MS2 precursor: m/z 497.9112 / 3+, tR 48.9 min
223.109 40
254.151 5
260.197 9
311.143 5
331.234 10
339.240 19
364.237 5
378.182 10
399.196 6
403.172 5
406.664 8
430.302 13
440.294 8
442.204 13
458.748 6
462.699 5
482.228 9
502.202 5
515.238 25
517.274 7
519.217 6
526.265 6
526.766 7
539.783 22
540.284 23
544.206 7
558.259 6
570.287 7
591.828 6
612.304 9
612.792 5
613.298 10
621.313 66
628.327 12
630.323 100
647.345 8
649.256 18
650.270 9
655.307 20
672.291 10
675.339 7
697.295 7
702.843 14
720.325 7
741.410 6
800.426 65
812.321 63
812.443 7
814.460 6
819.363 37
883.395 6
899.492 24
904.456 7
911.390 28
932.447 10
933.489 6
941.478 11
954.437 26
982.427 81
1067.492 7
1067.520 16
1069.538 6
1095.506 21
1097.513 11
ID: SYYFDRDDVALK (prob. 99%)
Modified residues: none | Precursor error: +5.1 ppm | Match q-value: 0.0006 | Order taken from the database: F4-D8, L11-K12
Explained peaks: 260.197: y2, 331.234: y3, 430.302: y4, 539.783: y9²⁺, 621.313: y10²⁺, 702.843: y11²⁺, 612.304: y10-H2O²⁺, 223.109: a2, 540.284: y9²⁺ iso1

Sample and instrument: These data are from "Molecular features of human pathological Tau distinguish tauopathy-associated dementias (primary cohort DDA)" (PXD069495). Species: Homo sapiens. Proteins were digested with trypsin. Data were collected on timsTOF Pro.